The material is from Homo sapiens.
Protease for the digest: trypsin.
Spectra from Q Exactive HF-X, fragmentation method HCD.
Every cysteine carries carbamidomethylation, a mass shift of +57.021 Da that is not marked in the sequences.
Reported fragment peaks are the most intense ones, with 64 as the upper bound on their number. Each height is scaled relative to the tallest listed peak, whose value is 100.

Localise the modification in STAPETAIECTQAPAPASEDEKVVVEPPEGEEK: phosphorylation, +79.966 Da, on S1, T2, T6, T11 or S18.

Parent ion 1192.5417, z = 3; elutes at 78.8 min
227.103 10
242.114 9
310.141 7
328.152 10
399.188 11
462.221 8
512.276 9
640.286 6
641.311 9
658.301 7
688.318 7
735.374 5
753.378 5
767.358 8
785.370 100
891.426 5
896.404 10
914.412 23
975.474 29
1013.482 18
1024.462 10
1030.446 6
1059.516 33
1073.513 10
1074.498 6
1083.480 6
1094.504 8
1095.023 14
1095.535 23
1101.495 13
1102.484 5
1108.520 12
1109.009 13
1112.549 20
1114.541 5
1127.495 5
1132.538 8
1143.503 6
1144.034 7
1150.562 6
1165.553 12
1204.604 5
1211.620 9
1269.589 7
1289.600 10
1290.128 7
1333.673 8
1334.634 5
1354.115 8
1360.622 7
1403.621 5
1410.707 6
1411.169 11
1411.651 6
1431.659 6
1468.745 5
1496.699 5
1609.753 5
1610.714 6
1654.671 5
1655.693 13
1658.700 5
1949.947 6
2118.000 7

The ions y18²⁺ at 1024.462 and y21²⁺ at 1144.034 fit S18 and not T11. b7 at 658.301, y18²⁺ at 1024.462 and y21²⁺ at 1144.034 can be explained by S18 but not by T6. Checked against b7 at 658.301, y18²⁺ at 1024.462 and y21²⁺ at 1144.034: S18 fits, no fit for T2. The modified residue is S18: STAPETAIECTQAPAPAS(+79.97)EDEKVVVEPPEGEEK.

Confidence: almost certain
Labelled peaks: 227.103 = int PE, 242.114 = b3-H2O, 310.141 = int PET-H2O, 328.152 = int PET, 399.188 = int TAPE, 462.221 = y4, 512.276 = int PETAI, 641.311 = int PETAIE, 658.301 = b7, 688.318 = y6, 753.378 = b8-H2O, 767.358 = y7-H2O, 785.370 = y7, 891.426 = y16-H3PO4²⁺, 896.404 = y8-H2O, 914.412 = y8, 975.474 = y18-H3PO4²⁺, 1013.482 = y9, 1024.462 = y18²⁺, 1059.516 = y20-H3PO4²⁺, 1112.549 = y10, 1143.503 = b11-H2O, 1144.034 = y21²⁺, 1211.620 = y11, 1289.600 = y24-H3PO4²⁺, 1468.745 = y13, 1609.753 = y30-H3PO4²⁺, 1949.947 = y18-H3PO4